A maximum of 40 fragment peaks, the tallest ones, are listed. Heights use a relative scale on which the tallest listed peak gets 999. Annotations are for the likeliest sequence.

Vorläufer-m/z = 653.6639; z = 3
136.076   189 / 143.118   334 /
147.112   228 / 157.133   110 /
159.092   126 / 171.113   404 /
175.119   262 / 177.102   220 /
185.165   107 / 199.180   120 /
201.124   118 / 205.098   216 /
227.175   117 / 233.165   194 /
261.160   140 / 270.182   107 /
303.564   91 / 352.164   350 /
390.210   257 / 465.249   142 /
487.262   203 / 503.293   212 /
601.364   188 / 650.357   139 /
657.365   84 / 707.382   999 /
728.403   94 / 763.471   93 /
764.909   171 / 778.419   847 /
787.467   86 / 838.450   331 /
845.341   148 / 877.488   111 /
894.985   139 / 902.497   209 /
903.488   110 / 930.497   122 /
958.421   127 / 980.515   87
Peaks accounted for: y1 at 175.119, y3 at 390.210, y4 at 503.293, y5 at 650.357, y7 at 778.419, y8 at 877.488, b2 at 205.098, b3 at 352.164, b4 at 465.249, b6 at 707.382, y9-H2O 2+ at 487.262, a2 at 177.102, internal-VA-CO at 143.118, internal-VA at 171.113, internal-LL-CO at 199.180, internal-LS at 201.124, internal-LL at 227.175, internal-FL-CO at 233.165, internal-FL at 261.160
Call: GFFLLESC(pam)NVAGFLSQR
Confidence: 99%
Could also be: none in contention
Formula: C89H135N23O25S; Intensity explained: 65%; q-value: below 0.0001; Order not shown by the fragments: G1-F2, L5-E6, S7-N9, A11-G12, S15-Q16
Probably co-isolated: GHYTEGAELVDSVLDVVR, charge 3, m/z 653.66; its peaks: y5 at 601.364, y7 at 787.467, b8 at 845.341, y8 at 902.497, b9 at 958.421

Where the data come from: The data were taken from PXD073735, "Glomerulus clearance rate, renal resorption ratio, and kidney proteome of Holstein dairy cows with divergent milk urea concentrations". Sample organism: Bos taurus. Experimental condition: strain: German Holstein; material: kidney cortex and medulla; medium: total mixed ration, 15% crude protein. Protease used: trypsin. Instrument = Q Exactive HF.